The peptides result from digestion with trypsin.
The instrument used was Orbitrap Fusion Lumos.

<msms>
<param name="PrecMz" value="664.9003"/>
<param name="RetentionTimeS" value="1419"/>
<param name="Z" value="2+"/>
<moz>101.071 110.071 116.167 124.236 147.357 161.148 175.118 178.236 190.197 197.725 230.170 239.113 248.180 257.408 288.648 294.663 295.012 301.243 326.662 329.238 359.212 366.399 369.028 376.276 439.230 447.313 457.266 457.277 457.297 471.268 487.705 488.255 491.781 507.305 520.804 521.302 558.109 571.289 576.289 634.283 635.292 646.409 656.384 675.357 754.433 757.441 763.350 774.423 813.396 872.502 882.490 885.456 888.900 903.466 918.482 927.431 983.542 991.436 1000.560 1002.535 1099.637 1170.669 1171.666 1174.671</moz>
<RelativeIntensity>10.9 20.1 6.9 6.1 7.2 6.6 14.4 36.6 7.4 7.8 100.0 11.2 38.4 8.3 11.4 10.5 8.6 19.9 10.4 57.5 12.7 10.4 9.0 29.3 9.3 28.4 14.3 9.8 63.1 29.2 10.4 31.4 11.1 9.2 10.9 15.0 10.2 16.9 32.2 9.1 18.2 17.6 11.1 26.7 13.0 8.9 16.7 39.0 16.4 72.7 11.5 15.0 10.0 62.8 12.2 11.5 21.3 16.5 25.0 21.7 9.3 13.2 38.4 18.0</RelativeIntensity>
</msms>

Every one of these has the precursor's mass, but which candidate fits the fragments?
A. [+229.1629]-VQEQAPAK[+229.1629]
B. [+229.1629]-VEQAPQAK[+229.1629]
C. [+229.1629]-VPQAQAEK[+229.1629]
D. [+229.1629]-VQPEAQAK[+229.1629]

Answer: D

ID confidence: confident, 99%
Marked peaks:
immonium Q	101.071
whole tag	230.170
a1	301.243
b1	329.238
y1	376.276
y2	447.313
b2	457.297
y7-H2O++	491.781
y4	646.409
p-NH3++	656.384
b5	754.433
y5-H2O	757.441
y6	872.502
b6	882.490
y7-NH3	983.542
y7	1000.560
Likely co-fragmented peptide: [+229.1629]-EEM[+15.9949]QNNVEVVHTYR, charge 3, m/z 664.99; its peaks: y1 175.118, y3 439.230, b2 488.255, y4 576.289, b3 635.292, y5 675.357, b4 763.350, y6 774.423, y7 903.466, b6 991.436, y8 1002.535